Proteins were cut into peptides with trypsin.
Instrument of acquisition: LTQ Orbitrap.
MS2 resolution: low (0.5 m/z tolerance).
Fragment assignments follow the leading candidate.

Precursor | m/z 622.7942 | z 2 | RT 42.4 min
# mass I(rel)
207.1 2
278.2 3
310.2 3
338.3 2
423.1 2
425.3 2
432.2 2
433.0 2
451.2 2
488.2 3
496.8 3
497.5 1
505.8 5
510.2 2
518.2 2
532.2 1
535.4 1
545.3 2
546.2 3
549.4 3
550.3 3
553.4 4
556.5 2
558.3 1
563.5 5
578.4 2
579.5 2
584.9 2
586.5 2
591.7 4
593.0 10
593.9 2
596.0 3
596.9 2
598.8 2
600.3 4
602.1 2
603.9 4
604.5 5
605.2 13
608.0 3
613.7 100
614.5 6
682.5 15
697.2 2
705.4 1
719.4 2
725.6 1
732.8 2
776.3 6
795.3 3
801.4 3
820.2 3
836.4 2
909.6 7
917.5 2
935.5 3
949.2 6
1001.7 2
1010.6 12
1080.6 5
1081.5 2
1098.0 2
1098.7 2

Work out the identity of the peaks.
613.7 p-H2O++; 682.5 y5; 1010.6 y8; 909.6 y7; 505.8 y8++; 563.5 b5; 1080.6 b9-H2O; 553.4 y4; 310.2 y2; 795.3 y6; 935.5 b8; 546.2 b5-NH3; 545.3 b5-H2O; 1098.7 b9; 579.5 y9++; 917.5 b8-H2O

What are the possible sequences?
SFTNIEQDYK (confidence 99%)

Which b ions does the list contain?
b5, b8 and b9.

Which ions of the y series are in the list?
y2, y4, y5, y6, y7, y8 and y9.